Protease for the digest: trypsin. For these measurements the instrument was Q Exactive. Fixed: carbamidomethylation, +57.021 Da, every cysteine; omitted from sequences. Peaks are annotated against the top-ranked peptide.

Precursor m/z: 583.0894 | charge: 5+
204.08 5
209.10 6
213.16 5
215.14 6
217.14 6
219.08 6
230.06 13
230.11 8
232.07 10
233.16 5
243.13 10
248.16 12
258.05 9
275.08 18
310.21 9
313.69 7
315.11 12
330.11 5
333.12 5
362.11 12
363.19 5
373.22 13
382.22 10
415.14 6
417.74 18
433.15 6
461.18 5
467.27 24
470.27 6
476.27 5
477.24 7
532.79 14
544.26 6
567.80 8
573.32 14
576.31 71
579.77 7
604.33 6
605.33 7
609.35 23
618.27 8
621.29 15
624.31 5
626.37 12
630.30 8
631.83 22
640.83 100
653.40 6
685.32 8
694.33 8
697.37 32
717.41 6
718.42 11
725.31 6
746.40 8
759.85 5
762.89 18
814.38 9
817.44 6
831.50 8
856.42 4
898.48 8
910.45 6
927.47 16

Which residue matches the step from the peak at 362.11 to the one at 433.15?
Here the gap is 71.04, a match for alanine (A) with its residue mass of 71.04.

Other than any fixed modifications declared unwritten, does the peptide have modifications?
No, nothing to report.

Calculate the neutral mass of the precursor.
The m/z less the proton mass (1.00728), all multiplied by 5, is 2910.411 Da.

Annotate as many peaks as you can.
373.22 [y3 +PTR], 626.37 [y5 +PR], 313.69 [y5++], 382.22 [y6++ +H], 417.74 [y7++ +A], 467.27 [y8++ +V], 532.79 [y9++ +M], 576.31 [y10++ +S], 640.83 [y11++ +E], 697.37 [y12++ +L], 762.89 [y13++ +M], 275.08 [b2 +CN], 362.11 [b3 +S], 433.15 [b4 +A], 618.27 [b6 +GK], 814.38 [b8 +PV], 927.47 [b9 +I], 544.26 [b10++ +C], 579.77 [b11++ +A], 630.30 [b12++ +T], 694.33 [b13++ +Q], 759.85 [b14++ +M], 609.35 [y5-NH3], 746.40 [y6-NH3], 817.44 [y7-NH3], 567.80 [y10-NH3++], 631.83 [y11-H2O++], 258.05 [b2-NH3], 415.14 [b4-H2O], 910.45 [b9-NH3], 621.29 [b12-H2O++], 685.32 [b13-H2O++], 204.08 [CA-CO internal], 209.10 [AH internal], 213.16 [VI internal], 215.14 [LE-CO internal], 219.08 [SM internal], 230.11 [TQ internal], 232.07 [CA internal], 243.13 [LE internal], 310.21 [PVI internal], 315.11 [CAT-H2O internal], 333.12 [CAT internal], 461.18 [CATQ internal]

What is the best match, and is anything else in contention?
CNSAGKPVICATQMLESMVAHPRPTR
Chance of being right: 0.99

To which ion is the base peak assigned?
Assignment for m/z 640.83: y11++, i.e. the last 11 residues (ESMVAHPRPTR), charge 2+.

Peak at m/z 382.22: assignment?
That's y6++ at m/z 382.22, in other words the last 6 residues (HPRPTR), charge 2+.

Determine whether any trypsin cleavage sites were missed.
Count: 0.